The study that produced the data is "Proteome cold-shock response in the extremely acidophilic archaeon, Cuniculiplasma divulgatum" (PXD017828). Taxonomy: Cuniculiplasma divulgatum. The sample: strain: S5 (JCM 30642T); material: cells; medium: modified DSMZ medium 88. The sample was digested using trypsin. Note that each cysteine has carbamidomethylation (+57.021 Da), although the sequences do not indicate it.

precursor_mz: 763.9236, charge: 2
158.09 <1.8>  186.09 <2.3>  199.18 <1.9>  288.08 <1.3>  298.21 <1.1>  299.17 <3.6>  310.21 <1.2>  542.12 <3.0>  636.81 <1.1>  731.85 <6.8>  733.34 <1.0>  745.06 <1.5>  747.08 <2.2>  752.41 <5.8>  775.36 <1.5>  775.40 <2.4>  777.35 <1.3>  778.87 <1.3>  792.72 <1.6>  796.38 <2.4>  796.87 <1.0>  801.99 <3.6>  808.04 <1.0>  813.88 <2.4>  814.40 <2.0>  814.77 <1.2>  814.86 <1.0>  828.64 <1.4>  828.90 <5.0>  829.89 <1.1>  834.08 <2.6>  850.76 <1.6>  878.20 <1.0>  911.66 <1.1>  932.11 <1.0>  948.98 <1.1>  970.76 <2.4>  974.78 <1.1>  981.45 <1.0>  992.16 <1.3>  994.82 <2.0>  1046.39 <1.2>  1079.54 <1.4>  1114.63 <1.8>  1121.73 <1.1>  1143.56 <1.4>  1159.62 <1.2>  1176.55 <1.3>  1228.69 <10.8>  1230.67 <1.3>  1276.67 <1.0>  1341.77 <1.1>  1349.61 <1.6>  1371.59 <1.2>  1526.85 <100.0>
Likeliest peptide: NAINQELLEELLK, probability 0.90
Mods: none | Formula: C67H115N17O23 | Error: -1.7 ppm | Intensity explained: 10% | Cleavages seen: 3 of 12
Peak labels: a2 = 158.09, b2 = 186.09, b3 = 299.17, y9 = 1114.63, y10 = 1228.69, y11 = 1341.77